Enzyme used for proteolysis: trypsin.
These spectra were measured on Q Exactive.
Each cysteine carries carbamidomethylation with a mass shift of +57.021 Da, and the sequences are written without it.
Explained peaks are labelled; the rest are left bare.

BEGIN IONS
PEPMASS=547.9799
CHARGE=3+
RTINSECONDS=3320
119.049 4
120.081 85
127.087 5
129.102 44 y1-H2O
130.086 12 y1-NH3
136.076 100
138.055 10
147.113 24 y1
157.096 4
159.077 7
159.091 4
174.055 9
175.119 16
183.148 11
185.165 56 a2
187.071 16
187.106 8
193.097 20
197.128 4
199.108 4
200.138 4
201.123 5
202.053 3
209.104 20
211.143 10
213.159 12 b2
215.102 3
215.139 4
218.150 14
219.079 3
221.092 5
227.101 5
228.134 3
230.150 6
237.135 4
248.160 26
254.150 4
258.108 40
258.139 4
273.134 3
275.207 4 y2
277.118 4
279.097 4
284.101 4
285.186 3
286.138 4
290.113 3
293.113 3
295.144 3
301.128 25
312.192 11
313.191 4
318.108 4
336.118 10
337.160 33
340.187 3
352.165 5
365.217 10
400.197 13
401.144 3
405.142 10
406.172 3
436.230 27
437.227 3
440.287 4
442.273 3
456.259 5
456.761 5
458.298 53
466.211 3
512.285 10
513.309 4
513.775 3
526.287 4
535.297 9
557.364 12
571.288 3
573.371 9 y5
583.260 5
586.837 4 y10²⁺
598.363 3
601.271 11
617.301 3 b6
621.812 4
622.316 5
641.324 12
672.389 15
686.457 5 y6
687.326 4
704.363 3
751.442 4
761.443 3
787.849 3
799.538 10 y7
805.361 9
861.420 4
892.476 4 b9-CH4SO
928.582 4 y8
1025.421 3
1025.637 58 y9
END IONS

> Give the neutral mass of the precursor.
(m/z − 1.00728) × 3 = 1640.918 Da.

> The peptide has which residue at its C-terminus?
It is lysine (K).

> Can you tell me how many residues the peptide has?
A total of 15 residues.

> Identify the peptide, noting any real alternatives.
LVDAAM[Oxidation]PELLANIKK
Match confidence: 99%

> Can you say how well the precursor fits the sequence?
The error is +0.5 ppm relative to the theoretical m/z of 547.9797.